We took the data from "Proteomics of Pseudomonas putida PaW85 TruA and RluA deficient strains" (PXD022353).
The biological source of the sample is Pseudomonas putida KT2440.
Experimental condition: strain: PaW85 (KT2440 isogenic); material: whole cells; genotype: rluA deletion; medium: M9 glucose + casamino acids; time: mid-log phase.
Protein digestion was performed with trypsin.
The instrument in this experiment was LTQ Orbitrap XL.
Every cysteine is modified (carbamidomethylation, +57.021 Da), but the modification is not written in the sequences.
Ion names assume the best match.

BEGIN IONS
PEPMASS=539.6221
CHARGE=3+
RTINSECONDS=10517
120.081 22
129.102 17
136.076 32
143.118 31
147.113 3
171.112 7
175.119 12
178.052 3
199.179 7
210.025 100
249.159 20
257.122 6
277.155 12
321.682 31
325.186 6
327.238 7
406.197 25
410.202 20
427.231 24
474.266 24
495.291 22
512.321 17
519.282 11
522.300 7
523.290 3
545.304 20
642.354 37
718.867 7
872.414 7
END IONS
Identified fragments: y1 = 175.119, y4 = 474.266, y5 = 545.304, y6 = 642.354, y6^2+ = 321.682, y8 = 872.414, b2 = 277.155, b3 = 406.197, b4 = 519.282, a2 = 249.159, VA-CO internal = 143.118, VA internal = 171.112, immonium Y = 136.076
Assignment: LYEIIIDDPAEVAR
Confidence: 0.99
Chemical formula: C73H117N17O24; Calculated mass: 1615.8457 Da; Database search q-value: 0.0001; Source protein: AMP nucleosidase (PP_3662, Q88GQ6); Position in protein: 316-329; Protein's organism: Pseudomonas putida; Stretches of unproven order: L1-Y2, E11-A13